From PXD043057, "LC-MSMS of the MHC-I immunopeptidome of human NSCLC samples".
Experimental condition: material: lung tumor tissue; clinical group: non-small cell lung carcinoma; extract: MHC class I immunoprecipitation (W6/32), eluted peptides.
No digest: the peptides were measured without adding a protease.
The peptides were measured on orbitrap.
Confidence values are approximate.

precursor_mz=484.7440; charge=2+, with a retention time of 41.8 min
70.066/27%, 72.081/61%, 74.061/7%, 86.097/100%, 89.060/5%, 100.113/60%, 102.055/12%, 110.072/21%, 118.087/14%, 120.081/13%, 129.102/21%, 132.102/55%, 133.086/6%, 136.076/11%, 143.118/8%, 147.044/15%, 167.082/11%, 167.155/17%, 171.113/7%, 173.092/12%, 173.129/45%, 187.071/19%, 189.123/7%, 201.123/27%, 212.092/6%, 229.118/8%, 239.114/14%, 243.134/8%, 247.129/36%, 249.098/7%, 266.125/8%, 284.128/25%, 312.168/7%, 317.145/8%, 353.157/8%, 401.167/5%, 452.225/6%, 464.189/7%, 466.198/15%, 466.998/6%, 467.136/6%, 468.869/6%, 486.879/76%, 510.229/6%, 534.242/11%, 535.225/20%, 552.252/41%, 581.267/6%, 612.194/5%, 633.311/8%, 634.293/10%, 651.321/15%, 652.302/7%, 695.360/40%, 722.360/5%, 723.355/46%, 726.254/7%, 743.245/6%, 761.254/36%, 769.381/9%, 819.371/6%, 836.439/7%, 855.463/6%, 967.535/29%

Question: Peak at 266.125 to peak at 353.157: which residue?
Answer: Gap: 87.032 | Match: serine (S) | Residue mass: 87.032

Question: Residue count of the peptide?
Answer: 9 residues in total.

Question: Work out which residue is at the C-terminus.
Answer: It is leucine or isoleucine (L/I).

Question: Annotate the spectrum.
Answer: y1 132.102 | y2 247.129 | b2 266.125 | b3 353.157 | b5 552.252 | b6 651.321 | b7 722.360 | y2-H2O 229.118 | b2-NH3 249.098 | b4-NH3 464.189 | b5-H2O 534.242 | b5-NH3 535.225 | b6-H2O 633.311 | b6-NH3 634.293 | b8-H2O 819.371 | imm(V) 72.081 | imm(L/I) 86.097 | imm(H) 110.072

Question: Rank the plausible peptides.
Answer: QHSQAVADL, high

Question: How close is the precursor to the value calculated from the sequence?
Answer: Error in ppm: +1.2 (calculated m/z 484.7434).

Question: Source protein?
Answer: Superkiller complex protein 3 (SKIC3, Q6PGP7), residues 579 to 587.